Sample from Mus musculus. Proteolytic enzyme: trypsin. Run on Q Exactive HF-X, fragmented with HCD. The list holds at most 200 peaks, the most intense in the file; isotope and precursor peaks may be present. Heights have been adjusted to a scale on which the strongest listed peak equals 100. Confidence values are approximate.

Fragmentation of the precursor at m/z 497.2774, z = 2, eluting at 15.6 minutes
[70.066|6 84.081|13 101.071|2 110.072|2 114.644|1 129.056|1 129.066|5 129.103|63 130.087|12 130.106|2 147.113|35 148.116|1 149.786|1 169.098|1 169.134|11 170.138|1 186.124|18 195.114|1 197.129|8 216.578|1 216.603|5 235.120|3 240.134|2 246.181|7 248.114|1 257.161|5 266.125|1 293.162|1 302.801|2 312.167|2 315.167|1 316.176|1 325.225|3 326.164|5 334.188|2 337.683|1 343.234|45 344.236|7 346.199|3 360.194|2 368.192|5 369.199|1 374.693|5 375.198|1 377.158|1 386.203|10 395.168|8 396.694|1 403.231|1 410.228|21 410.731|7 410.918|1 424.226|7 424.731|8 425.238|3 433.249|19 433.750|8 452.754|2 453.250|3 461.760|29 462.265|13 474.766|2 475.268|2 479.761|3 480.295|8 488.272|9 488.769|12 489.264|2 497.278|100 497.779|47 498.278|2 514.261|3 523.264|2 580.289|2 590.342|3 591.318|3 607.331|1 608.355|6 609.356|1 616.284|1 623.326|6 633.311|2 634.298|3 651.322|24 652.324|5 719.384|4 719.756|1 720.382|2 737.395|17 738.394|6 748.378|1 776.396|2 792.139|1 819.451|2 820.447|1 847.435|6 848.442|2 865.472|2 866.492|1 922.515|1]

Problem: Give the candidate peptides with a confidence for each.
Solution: AGKEQHPVK (prob. 0.99)

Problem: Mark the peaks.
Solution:
ion	m/z
P immonium	70.066
K-NH3 immonium	84.081
a2	101.071
H immonium	110.072
b2	129.066
y1-H2O	129.103
y1-NH3	130.087
y1-H2O iso1	130.106
y1	147.113
y1 iso1	148.116
PV-CO internal	169.134
PV-CO internal iso1	170.138
GK internal	186.124
PV internal	197.129
HP internal	235.120
b3-NH3	240.134
y2	246.181
b3	257.161
QH internal	266.125
GKE internal	315.167
y3-H2O	325.225
b6^2+	326.164
HPV internal	334.188
y3	343.234
y3 iso1	344.236
y6-H2O^2+	360.194
b4-H2O	368.192
b4-H2O iso1	369.199
b7^2+	374.693
b7^2+ iso1	375.198
EQH-H2O internal	377.158
b4	386.203
EQH internal	395.168
b8^2+	424.226
y7-NH3^2+	424.731
y7^2+	433.249
y7^2+ iso1	433.750
y8-H2O^2+	452.754
y8-NH3^2+	453.250
y8^2+	461.760
y8^2+ iso1	462.265
y4	480.295
p-H2O^2+	488.272
p-NH3^2+	488.769
p^2+	497.278
p^2+ iso1	497.779
p^2+ iso2	498.278
b5	514.261
KEQH internal	523.264
y5	608.355
y5 iso1	609.356
a6	623.326
b6-H2O	633.311
b6-NH3	634.298
b6	651.322
b6 iso1	652.324
y6-H2O	719.384
a7	720.382
y6	737.395
y6 iso1	738.394
b7	748.378
a8	819.451
a8 iso1	820.447
b8	847.435
b8 iso1	848.442
y8	922.515

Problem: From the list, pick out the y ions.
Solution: y1, y2, y3, y4, y5, y6, y7 and y8.

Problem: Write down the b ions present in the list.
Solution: b2, b3, b4, b5, b6, b7 and b8.

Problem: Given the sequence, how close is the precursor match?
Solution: Theoretical m/z 497.2774; mass error -0.1 ppm.